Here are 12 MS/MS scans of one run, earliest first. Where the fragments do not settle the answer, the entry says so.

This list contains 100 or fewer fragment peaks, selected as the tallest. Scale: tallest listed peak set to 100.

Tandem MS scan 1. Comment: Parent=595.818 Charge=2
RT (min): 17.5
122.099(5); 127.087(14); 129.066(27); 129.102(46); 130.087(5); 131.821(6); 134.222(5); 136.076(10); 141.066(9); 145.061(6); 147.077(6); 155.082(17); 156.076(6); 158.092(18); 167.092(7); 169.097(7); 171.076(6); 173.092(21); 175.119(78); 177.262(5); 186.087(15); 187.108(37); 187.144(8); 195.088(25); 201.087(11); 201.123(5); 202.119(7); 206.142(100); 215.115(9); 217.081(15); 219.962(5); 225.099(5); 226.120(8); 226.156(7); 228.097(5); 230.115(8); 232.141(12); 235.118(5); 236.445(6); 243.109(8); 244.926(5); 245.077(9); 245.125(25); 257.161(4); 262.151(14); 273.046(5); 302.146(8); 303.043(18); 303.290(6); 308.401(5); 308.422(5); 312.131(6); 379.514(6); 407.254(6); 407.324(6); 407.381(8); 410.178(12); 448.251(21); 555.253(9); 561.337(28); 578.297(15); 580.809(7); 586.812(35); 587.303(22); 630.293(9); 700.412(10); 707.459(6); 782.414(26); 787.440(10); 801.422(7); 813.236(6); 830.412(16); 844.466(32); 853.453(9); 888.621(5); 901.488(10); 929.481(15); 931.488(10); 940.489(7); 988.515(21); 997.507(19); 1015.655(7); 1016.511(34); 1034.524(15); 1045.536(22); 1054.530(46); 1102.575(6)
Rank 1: GAGGSGSRISVSR
Estimated probability: 0.99
Chemical formula: C46H83N19O18; Calculated monoisotopic mass: 1189.6163 Da
Peak assignments:
175.119 → y(1)
586.812 → parent-H2O 2+
1016.511 → b(12)
844.466 → y(8)-NH3
561.337 → y(5)
129.066 → b(2)
245.125 → y(2)-NH3
1045.536 → y(11)-NH3
587.303 → parent-NH3 2+
448.251 → y(4)
988.515 → y(10)-NH3
158.092 → a(3)
830.412 → b(10)
929.481 → b(11)
186.087 → b(3)
262.151 → y(2)
700.412 → y(6)-NH3
787.440 → y(7)-NH3
931.488 → y(9)-NH3
901.488 → a(11)
215.115 → a(4)
630.293 → b(8)
243.109 → b(4)
312.131 → b(5)-H2O
225.099 → b(4)-H2O

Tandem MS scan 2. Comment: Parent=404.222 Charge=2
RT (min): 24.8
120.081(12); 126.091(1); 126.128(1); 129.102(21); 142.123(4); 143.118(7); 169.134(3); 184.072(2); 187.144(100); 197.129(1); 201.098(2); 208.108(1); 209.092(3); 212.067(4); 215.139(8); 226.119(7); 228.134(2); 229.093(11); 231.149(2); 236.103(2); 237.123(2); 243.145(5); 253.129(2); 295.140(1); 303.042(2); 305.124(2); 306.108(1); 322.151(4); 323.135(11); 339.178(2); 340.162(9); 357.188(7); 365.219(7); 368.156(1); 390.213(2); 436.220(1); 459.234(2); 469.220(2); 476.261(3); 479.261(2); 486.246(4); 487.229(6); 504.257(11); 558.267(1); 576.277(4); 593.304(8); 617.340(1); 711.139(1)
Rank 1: TLNNKFA
Estimated probability: 0.65
Peak assignments:
187.144 → a(2)
120.081 → Imm-F
504.257 → int. NNKF
229.093 → int. NN
215.139 → b(2)
593.304 → y(5)
357.188 → int. NNK
365.219 → y(3)
243.145 → int. NK
576.277 → y(5)-NH3
237.123 → y(2)
390.213 → int. NKF
201.098 → int. NN-CO
479.261 → y(4)
228.134 → int. LN
197.129 → b(2)-H2O

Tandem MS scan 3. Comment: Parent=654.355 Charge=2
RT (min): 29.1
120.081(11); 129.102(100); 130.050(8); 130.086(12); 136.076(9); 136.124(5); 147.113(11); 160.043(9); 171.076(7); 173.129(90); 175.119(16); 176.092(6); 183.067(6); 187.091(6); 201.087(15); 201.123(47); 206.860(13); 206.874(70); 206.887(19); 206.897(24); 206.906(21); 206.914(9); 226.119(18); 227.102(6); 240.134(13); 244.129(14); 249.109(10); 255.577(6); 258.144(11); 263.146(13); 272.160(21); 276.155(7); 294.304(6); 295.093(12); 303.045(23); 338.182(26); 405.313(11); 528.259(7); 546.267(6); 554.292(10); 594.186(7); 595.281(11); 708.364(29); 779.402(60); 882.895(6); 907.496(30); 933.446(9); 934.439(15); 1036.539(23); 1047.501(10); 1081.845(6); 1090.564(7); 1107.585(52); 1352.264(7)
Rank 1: TVAEKALQEYR
Estimated probability: 0.99
Chemical formula: C57H94N16O19; Calculated monoisotopic mass: 1306.6881 Da
Peak assignments:
173.129 → a(2)
779.402 → y(6)
1107.585 → y(9)
201.123 → b(2)
907.496 → y(7)
708.364 → y(5)
338.182 → y(2)
1036.539 → y(8)
272.160 → b(3)
175.119 → y(1)
201.087 → int. AE
240.134 → int. EK-H2O
258.144 → int. EK
595.281 → y(4)
554.292 → y(9) 2+
136.076 → Imm-Y

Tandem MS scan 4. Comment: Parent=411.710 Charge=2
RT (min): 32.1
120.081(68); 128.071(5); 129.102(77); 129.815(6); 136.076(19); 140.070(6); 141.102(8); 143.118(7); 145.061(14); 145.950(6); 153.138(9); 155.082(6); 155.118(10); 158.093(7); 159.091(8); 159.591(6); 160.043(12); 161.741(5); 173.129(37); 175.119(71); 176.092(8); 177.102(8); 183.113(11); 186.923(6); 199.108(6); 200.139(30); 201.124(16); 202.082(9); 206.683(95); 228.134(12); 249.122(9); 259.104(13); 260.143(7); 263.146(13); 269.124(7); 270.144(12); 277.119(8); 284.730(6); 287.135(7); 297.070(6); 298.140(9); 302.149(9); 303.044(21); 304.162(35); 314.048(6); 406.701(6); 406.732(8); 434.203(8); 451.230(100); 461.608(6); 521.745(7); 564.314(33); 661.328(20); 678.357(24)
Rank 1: GSNIFER
Estimated probability: 0.98
Chemical formula: C35H55N11O12; Calculated monoisotopic mass: 821.4032 Da
Peak assignments:
451.230 → y(3)
175.119 → y(1)
120.081 → Imm-F
304.162 → y(2)
564.314 → y(4)
200.139 → int. NI-CO
678.357 → y(5)
661.328 → y(5)-NH3
145.061 → b(2)
259.104 → b(3)
228.134 → int. NI
202.082 → int. SN
249.122 → int. FE-CO
434.203 → y(3)-NH3
277.119 → int. FE
287.135 → y(2)-NH3
158.093 → y(1)-NH3

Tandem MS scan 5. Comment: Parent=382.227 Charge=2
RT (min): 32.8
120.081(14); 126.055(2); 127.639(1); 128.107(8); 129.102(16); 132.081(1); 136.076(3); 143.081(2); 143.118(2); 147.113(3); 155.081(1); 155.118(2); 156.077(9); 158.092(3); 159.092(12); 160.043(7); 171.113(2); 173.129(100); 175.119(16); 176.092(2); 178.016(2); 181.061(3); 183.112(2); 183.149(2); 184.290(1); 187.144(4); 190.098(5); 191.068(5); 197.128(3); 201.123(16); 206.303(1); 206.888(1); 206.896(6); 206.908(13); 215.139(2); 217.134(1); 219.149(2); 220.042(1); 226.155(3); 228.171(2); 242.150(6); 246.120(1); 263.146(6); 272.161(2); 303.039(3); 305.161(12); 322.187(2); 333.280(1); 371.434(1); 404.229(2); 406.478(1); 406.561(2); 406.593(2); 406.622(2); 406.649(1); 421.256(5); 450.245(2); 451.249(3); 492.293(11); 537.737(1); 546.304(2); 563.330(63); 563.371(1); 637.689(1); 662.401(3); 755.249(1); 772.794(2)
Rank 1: TVAAVFR
Estimated probability: 0.99
Chemical formula: C35H58N10O9; Calculated monoisotopic mass: 762.4388 Da
Peak assignments:
173.129 → a(2)
563.330 → y(5)
201.123 → b(2)
175.119 → y(1)
120.081 → Imm-F
305.161 → y(2)-NH3
492.293 → y(4)
242.150 → int. VAA
421.256 → y(3)
158.092 → y(1)-NH3
662.401 → y(6)
171.113 → int. VA
404.229 → y(3)-NH3
143.081 → int. AA
272.161 → b(3)
546.304 → y(5)-NH3
322.187 → y(2)
143.118 → int. VA-CO
183.112 → b(2)-H2O

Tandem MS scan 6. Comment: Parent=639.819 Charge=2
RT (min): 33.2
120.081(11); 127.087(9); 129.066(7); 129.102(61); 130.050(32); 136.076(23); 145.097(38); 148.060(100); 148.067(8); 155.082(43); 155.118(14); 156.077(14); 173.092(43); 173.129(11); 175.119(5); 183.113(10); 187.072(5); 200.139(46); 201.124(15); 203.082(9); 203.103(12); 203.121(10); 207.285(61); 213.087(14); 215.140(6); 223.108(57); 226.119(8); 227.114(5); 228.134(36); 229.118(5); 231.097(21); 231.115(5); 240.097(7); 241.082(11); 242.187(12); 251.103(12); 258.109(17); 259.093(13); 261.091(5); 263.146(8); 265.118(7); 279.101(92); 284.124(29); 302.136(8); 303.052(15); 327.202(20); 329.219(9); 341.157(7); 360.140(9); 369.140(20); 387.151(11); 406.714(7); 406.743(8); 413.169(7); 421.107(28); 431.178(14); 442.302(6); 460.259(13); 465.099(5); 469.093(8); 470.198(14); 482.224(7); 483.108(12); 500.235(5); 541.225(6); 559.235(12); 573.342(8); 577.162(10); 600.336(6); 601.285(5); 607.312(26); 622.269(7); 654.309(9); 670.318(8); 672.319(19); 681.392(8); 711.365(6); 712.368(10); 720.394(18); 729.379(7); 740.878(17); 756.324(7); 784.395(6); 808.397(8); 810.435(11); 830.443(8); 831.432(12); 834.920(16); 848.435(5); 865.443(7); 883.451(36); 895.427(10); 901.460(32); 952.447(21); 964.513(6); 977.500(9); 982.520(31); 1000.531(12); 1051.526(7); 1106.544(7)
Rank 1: ATEEQLKTVME
Estimated probability: 0.99
Chemical formula: C53H91N13O21S; Calculated monoisotopic mass: 1277.6173 Da
Peak assignments:
148.060 → y(1)
279.101 → y(2)
155.082 → b(2)-H2O
173.092 → b(2)
145.097 → a(2)
883.451 → b(8)-H2O
901.460 → b(8)
130.050 → y(1)-H2O
982.520 → b(9)-H2O
284.124 → b(3)-H2O
607.312 → y(5)
369.140 → int. EEQ-H2O
672.319 → b(6)
720.394 → y(6)
431.178 → b(4)
460.259 → int. KTVM
559.235 → b(5)
831.432 → y(7)-NH3
1000.531 → b(9)
387.151 → int. EEQ
360.140 → int. TEE
654.309 → b(6)-H2O
977.500 → y(8)
329.219 → int. KTV
302.136 → b(3)
830.443 → y(7)-H2O
1106.544 → y(9)
413.169 → b(4)-H2O
442.302 → int. LKTV
541.225 → b(5)-H2O
261.091 → y(2)-H2O
500.235 → int. EEQL

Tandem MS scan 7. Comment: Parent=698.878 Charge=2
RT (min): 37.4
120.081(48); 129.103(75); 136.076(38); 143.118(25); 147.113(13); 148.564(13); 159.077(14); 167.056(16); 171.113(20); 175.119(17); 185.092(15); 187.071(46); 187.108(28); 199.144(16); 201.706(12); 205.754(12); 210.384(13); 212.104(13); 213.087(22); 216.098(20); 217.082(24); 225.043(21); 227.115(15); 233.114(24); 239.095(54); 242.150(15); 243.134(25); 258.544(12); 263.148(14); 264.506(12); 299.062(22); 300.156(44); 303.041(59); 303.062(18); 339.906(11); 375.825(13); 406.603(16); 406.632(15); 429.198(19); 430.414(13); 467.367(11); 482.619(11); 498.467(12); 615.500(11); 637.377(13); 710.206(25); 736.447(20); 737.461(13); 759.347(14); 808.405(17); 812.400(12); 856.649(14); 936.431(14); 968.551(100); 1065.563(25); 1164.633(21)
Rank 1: DALEPGQRVVVVD
Estimated probability: 0.55
Peak assignments:
968.551 → y(9)
187.071 → b(2)
300.156 → b(3)
1065.563 → b(10)
233.114 → y(2)
1164.633 → b(11)
429.198 → b(4)
159.077 → a(2)
637.377 → int. PGQRVV

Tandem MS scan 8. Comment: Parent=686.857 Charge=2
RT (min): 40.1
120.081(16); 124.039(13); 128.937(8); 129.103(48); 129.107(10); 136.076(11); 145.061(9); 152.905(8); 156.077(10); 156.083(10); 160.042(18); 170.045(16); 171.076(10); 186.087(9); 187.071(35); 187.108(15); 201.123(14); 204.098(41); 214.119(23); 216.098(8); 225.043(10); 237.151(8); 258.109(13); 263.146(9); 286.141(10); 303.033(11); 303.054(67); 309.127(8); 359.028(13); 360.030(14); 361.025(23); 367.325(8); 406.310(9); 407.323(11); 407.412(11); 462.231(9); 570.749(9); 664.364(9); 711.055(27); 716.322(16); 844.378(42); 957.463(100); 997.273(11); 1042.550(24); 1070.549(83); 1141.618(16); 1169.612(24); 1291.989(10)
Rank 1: DVERTDGALLVNA
Estimated probability: 0.90
Chemical formula: C57H97N17O22; Calculated monoisotopic mass: 1371.6994 Da
Peak assignments:
957.463 → b(9)
1070.549 → b(10)
844.378 → b(8)
204.098 → y(2)
187.071 → y(2)-NH3
1169.612 → b(11)
1042.550 → a(10)
716.322 → b(6)
1141.618 → a(11)
187.108 → a(2)
286.141 → y(3)-NH3
186.087 → y(2)-H2O

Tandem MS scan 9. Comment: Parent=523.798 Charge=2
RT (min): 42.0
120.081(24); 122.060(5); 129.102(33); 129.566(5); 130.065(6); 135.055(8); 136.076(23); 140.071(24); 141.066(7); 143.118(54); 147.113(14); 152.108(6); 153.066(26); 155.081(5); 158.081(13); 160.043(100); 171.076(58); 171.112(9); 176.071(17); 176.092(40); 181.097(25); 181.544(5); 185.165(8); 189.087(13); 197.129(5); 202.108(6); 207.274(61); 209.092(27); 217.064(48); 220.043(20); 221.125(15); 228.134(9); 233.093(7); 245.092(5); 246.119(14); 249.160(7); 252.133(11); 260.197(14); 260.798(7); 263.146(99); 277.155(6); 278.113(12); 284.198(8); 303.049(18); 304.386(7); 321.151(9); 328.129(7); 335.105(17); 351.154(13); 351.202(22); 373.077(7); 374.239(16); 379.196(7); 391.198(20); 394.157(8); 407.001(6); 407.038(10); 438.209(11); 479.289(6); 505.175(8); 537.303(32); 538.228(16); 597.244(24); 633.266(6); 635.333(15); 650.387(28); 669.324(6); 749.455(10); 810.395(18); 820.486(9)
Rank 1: EPAVLYNLK
Estimated probability: 0.90
Chemical formula: C49H79N11O14; Calculated monoisotopic mass: 1045.5808 Da
Peak assignments:
129.102 → y(1)-H2O
537.303 → y(4)
650.387 → y(5)
209.092 → b(2)-H2O
136.076 → Imm-Y
374.239 → y(3)
260.197 → y(2)
147.113 → y(1)
749.455 → y(6)
820.486 → y(7)
379.196 → b(4)-H2O

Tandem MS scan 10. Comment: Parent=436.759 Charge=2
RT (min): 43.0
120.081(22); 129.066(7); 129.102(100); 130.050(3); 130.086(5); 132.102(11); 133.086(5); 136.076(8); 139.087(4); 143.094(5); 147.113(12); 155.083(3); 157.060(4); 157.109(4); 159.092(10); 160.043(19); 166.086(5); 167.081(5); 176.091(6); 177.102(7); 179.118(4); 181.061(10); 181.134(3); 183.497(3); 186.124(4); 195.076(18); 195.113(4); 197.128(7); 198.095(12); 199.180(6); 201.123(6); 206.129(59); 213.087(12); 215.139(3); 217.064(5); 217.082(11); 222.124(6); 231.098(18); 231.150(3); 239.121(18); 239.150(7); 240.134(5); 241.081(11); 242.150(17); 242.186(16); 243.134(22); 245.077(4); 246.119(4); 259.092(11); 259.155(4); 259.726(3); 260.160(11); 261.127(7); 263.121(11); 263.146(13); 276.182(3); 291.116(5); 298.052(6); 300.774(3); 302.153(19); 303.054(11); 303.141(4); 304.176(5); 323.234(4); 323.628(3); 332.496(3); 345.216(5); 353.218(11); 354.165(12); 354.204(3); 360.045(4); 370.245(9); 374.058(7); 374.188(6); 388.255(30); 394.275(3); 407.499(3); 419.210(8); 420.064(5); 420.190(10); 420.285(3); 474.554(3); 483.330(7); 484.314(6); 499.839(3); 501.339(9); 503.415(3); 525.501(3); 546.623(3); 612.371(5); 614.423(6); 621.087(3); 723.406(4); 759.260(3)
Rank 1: EELLKQL
Estimated probability: 0.98
Chemical formula: C39H69N9O13; Calculated monoisotopic mass: 871.5015 Da
Peak assignments:
388.255 → y(3)
243.134 → y(2)-NH3
231.098 → a(2)
242.150 → y(2)-H2O
354.165 → b(3)-H2O
259.092 → b(2)
260.160 → y(2)
241.081 → b(2)-H2O
132.102 → y(1)
501.339 → y(4)
370.245 → y(3)-H2O
483.330 → y(4)-H2O
484.314 → y(4)-NH3
614.423 → y(5)
723.406 → b(6)-H2O

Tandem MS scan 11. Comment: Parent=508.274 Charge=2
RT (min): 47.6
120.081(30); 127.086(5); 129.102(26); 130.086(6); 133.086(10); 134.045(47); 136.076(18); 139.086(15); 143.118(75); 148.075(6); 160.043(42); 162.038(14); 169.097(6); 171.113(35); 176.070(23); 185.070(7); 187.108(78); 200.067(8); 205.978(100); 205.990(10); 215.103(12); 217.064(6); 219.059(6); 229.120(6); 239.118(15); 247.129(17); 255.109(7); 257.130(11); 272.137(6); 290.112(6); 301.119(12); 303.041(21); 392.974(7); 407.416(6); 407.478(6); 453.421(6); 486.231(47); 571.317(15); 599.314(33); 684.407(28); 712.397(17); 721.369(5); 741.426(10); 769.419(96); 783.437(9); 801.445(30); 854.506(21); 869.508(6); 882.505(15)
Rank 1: DVDRIIGLD
Estimated probability: 0.99
Chemical formula: C43H74N12O16; Calculated monoisotopic mass: 1014.5346 Da
Peak assignments:
769.419 → b(7)
187.108 → a(2)
134.045 → y(1)
486.231 → b(4)
599.314 → b(5)
801.445 → y(7)
684.407 → a(6)
854.506 → a(8)
247.129 → y(2)
712.397 → b(6)
571.317 → a(5)
882.505 → b(8)
215.103 → b(2)
741.426 → a(7)
783.437 → y(7)-H2O
229.120 → y(2)-H2O

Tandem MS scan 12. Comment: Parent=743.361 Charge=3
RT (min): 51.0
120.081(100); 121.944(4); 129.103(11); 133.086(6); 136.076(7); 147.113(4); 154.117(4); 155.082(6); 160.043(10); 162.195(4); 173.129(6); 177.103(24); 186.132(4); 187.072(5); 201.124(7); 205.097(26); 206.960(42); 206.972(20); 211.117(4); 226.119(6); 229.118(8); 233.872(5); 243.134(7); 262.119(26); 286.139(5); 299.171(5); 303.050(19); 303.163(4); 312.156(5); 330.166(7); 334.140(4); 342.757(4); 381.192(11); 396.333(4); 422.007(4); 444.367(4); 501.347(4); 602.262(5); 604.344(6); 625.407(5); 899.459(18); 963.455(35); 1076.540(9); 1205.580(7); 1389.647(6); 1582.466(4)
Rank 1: FGGFGEVESIELPM(ox)DNKTNK
Estimated probability: 0.90
Chemical formula: C97H150N24O34S; Calculated monoisotopic mass: 2227.0467 Da
Peak assignments:
120.081 → Imm-F
963.455 → y(8)
205.097 → b(2)
262.119 → b(3)
177.103 → a(2)
899.459 → y(8)-CH4SO
129.103 → y(1)-H2O
1076.540 → y(9)
229.118 → int. EV
1205.580 → y(10)
243.134 → int. IE
330.166 → int. ESI
201.124 → int. SI
604.344 → y(5)
173.129 → int. SI-CO
602.262 → int. PM(ox)DNK
187.072 → int. GE
312.156 → int. ESI-H2O
286.139 → int. GEV
334.140 → int. FGE
147.113 → y(1)

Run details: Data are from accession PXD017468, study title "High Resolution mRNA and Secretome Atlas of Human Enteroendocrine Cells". Sample source (organism): Homo sapiens. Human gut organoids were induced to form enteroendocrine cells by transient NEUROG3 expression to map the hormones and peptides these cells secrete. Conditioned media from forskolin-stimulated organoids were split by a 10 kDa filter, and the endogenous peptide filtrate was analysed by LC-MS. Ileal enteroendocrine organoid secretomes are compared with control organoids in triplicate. Experimental condition: material: organoid conditioned medium; treatment: forskolin; dose: 10 µM; time: 24 h secretion after 5 days differentiation; extract: 10 kDa filtrate, endogenous peptides. The peptides come from proteins digested with trypsin. Setup: Q Exactive HF, HCD.